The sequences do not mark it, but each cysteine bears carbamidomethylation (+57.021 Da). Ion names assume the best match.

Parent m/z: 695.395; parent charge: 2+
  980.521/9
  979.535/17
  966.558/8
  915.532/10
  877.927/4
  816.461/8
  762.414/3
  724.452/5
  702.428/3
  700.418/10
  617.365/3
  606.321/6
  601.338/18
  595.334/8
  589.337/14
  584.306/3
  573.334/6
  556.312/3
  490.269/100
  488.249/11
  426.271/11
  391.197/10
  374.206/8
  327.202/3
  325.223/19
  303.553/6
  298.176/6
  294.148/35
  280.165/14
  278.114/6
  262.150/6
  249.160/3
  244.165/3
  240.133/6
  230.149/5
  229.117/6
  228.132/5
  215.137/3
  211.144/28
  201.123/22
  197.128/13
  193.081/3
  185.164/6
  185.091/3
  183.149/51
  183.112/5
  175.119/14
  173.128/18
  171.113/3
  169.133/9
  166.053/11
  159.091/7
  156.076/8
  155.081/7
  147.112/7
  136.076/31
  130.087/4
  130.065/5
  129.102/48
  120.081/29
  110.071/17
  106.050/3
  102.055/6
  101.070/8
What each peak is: 166.053 -> y1 +M[Oxidation], 294.148 -> y2 +K, 490.269 -> y4 +PV, 589.337 -> y5 +V, 702.428 -> y6 +L, 816.461 -> y7 +N, 979.535 -> y8 +Y, 595.334 -> y10++ +PI, 201.123 -> b2 +LS, 298.176 -> b3 +P, 102.055 -> y1-CH4SO, 230.149 -> y2-CH4SO, 426.271 -> y4-CH4SO, 915.532 -> y8-CH4SO, 183.112 -> b2-H2O, 280.165 -> b3-H2O, 556.312 -> b5-H2O, 173.128 -> a2, 325.223 -> internal-PVK, 327.202 -> internal-NLV, 374.206 -> internal-PIY, 391.197 -> internal-IYN, 488.249 -> internal-PIYN, 601.338 -> internal-PIYNL, 136.076 -> imm Y
Putative peptide: LSPIYNLVPVKM[Oxidation]
Estimated probability: 98%
Modified residues: oxidation on M12 | Molecular formula: C65H108N14O17S | Monoisotopic mass: 1388.7738 Da | Cleavages seen: 9 of 11 | Termini: one end was not made by the enzyme

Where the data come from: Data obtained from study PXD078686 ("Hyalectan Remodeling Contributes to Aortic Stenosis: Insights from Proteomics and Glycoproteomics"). Source organism: Homo sapiens. Human aortic valve leaflets from heart transplant donors (controls) and from patients with calcific aortic valve disease, the latter split into noncalcified and calcified regions, were profiled by extracellular matrix proteomics to study hyalectan remodelling. This dataset holds the guanidine hydrochloride (core matrisome) extracts. Sample details: material: aortic valve leaflet; extract: 4 M guanidine hydrochloride extract (core matrisome), deglycosylated. Digestion protease: trypsin. Instrument: Q Exactive HF (fragmentation by HCD).